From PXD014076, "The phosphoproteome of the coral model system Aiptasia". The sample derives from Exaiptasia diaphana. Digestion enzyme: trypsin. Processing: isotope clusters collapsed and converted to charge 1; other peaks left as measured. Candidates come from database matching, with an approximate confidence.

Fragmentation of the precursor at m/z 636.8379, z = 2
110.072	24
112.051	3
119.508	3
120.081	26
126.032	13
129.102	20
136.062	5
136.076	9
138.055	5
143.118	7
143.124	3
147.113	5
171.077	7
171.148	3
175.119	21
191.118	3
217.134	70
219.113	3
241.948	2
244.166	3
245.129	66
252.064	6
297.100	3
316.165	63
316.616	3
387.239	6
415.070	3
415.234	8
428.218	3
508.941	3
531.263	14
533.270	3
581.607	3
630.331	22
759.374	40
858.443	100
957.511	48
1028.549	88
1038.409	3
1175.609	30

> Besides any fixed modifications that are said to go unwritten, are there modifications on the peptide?
No modification to report.

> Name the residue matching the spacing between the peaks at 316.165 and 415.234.
Observed 99.069, residue mass 99.068, matched to valine (V).

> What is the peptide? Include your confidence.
{"PFAVVEVNNQR": "99%"}

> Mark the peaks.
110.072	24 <none>
112.051	3 <none>
119.508	3 <none>
120.081	26 <Imm-F>
126.032	13 <none>
129.102	20 <none>
136.062	5 <none>
136.076	9 <none>
138.055	5 <none>
143.118	7 <none>
143.124	3 <none>
147.113	5 <none>
171.077	7 <none>
171.148	3 <none>
175.119	21 <y1>
191.118	3 <FA-CO internal>
217.134	70 <a2>
219.113	3 <FA internal>
241.948	2 <none>
244.166	3 <none>
245.129	66 <b2>
252.064	6 <none>
297.100	3 <none>
316.165	63 <b3>
316.616	3 <none>
387.239	6 <a4>
415.070	3 <none>
415.234	8 <b4>
428.218	3 <none>
508.941	3 <none>
531.263	14 <y4>
533.270	3 <none>
581.607	3 <none>
630.331	22 <y5>
759.374	40 <y6>
858.443	100 <y7>
957.511	48 <y8>
1028.549	88 <y9>
1038.409	3 <none>
1175.609	30 <y10>

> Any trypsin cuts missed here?
No site was missed.